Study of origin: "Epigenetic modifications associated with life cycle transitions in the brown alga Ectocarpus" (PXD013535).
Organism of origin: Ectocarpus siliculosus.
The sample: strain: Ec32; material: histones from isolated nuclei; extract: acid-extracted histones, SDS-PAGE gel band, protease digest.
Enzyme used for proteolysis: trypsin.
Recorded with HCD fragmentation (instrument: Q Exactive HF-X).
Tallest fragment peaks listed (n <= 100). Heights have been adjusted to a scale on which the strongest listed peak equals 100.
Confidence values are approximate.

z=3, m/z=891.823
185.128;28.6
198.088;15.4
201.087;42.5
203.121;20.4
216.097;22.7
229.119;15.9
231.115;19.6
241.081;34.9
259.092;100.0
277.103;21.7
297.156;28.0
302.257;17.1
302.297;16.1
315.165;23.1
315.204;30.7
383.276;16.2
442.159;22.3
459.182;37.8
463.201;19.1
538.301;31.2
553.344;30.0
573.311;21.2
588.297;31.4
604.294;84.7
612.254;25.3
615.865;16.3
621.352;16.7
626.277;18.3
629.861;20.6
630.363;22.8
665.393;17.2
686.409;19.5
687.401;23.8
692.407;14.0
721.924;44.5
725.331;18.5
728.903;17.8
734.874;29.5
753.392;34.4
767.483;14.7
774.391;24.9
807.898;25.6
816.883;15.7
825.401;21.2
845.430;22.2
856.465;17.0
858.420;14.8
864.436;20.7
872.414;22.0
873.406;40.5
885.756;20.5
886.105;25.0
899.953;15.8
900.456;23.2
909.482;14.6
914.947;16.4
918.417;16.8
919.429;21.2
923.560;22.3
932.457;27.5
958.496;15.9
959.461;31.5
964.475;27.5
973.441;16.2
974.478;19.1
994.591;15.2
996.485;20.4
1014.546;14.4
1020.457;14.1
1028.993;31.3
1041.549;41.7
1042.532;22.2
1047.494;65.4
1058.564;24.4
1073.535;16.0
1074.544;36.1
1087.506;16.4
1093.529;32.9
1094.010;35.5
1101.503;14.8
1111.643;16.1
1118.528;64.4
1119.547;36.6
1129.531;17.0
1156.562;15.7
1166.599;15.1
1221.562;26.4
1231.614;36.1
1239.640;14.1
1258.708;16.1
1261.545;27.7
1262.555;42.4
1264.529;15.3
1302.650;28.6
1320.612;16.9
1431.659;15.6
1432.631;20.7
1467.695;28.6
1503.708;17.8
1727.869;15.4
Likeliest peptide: ALKMEKPLYALLALADSASVGTDPAK
ID confidence: very likely
Modified residues: none | Formula: C120H201N29O37S | Backbone bonds with an ion: 12 of 25 | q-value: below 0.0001 | Protein: Mitochondrial Processing Peptidase alpha subunit (MPP, D8LCU2) | Location: 380-405 | Protein's organism: Ectocarpus siliculosus | Precursor neutral mass: 2672.447 Da | Order not shown by the fragments: A1-L2, K3-E5, K6-L11, S19-V20, G21-D23, P24-K26
Peak annotations: 315.204 y3, 588.297 y6, 774.391 y8, 845.430 y9, 932.457 y10, 1047.494 y11, 1118.528 y12, 1231.614 y13, 1302.650 y14, 185.128 b2, 573.311 b5, 1258.708 b11, 629.861 b11^2, 686.409 b12^2, 721.924 b13^2, 1101.503 y12-NH3, 621.352 b11-NH3^2, 315.165 int ASVG, 630.363 b11^2 iso1